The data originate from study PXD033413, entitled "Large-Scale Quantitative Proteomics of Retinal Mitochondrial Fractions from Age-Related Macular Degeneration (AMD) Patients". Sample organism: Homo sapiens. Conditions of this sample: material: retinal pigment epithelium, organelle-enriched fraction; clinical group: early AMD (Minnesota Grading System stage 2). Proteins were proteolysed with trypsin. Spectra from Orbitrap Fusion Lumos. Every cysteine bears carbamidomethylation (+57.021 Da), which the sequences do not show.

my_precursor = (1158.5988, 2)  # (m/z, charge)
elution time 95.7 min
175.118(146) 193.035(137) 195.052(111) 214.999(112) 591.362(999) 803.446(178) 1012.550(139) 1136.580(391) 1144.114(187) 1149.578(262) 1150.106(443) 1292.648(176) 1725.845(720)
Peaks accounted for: y1 (175.118), y5 (591.362), y7 (803.446), b18 (1725.845), y20-NH3 2+ (1012.550), precursor-H2O 2+ (1149.578), precursor-NH3 2+ (1150.106)
What it could be:
1. TSSPAQGAEASVSALRPDLGFVR	0.60